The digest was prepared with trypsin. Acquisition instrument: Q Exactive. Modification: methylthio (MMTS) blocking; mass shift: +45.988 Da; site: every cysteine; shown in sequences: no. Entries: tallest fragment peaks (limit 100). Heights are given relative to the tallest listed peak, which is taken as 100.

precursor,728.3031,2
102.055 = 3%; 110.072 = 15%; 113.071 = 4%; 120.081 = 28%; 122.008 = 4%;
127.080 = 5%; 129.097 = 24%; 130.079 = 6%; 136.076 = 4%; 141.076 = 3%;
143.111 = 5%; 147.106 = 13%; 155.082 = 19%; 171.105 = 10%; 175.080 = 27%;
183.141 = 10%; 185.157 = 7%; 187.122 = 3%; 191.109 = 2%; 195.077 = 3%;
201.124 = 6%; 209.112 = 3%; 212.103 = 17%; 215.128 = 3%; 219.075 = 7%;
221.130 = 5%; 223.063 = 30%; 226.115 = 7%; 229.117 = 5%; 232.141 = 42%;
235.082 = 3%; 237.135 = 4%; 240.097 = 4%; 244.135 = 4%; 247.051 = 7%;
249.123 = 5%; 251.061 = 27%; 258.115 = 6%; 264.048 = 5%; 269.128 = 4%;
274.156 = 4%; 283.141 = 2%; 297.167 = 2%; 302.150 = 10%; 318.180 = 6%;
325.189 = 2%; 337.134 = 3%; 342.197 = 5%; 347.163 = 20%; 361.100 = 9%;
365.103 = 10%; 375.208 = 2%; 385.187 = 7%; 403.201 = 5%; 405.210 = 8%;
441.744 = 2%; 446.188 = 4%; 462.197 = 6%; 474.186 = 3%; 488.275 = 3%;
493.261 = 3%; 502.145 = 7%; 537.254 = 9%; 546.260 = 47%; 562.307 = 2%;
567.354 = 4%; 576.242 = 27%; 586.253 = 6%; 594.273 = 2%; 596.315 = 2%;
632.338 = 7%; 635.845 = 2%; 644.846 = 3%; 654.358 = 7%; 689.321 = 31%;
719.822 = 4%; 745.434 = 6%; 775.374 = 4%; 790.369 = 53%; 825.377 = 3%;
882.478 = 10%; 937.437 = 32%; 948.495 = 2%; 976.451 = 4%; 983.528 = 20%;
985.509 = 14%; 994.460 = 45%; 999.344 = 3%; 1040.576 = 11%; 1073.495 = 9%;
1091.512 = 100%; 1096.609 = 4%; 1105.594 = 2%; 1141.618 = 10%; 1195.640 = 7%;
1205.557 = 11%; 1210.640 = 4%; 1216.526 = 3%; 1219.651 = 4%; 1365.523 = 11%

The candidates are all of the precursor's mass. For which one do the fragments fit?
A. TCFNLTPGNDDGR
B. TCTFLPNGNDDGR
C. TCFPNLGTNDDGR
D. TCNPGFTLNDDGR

TCNPGFTLNDDGR (D).

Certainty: 99%
Matched peaks:
immonium F: 120.081
internal-PG: 155.082
internal-NP: 212.103
internal-FT-CO: 221.130
y(2): 232.141
internal-FT: 249.123
internal-CN: 264.048
internal-PGF: 302.150
y(3): 347.163
internal-CNP: 361.100
internal-PGFT: 403.201
y(4): 462.197
b(5)-NH3: 502.145
y(10)-H2O(2+): 537.254
y(10)(2+): 546.260
y(5): 576.242
y(11)-H2O(2+): 594.273
y(6): 689.321
y(7): 790.369
y(8): 937.437
y(9)-H2O: 976.451
y(9): 994.460
y(10)-H2O: 1073.495
y(10): 1091.512
y(11): 1205.557